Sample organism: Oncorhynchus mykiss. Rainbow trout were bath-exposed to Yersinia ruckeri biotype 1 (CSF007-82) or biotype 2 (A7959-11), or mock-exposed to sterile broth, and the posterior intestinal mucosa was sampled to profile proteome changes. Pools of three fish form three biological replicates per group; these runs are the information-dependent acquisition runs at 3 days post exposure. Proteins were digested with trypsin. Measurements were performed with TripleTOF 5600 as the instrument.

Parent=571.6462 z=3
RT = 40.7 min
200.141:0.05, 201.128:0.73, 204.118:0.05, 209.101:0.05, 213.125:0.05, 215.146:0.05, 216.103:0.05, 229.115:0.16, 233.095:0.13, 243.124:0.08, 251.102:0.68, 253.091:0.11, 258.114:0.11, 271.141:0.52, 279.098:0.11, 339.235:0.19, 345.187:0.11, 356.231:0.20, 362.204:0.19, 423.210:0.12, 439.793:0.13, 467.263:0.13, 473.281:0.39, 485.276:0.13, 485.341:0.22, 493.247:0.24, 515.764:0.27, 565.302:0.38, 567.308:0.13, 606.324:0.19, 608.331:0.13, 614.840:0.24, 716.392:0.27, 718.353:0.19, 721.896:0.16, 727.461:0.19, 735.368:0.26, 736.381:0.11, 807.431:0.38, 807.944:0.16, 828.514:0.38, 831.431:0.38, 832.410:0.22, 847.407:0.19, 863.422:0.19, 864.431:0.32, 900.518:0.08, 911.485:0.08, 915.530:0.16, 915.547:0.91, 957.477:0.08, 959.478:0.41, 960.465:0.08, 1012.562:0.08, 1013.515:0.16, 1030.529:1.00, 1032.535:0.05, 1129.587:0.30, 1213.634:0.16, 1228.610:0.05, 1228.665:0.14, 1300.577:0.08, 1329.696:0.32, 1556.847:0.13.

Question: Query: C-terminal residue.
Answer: Arginine (R).

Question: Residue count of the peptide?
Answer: Its length is 16 residues.

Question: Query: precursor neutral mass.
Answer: 1711.917 Da, where the mass equals 3 times (m/z − 1.00728).

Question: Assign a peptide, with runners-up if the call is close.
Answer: VGNLTVVAQDKDNLAR [very strong]

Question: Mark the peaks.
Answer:
y4	473.281
y6	716.392
y7	831.431
y8	959.478
y9	1030.529
y9++	515.764
y10	1129.587
y10++	565.302
y11	1228.665
y11++	614.840
y12	1329.696
y13++	721.896
y14	1556.847
y15++	807.431
b3	271.141
b5	485.276
y9-NH3	1013.515
y11-NH3++	606.324
b5-H2O	467.263
b6-NH3	567.308

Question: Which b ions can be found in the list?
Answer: b3 and b5.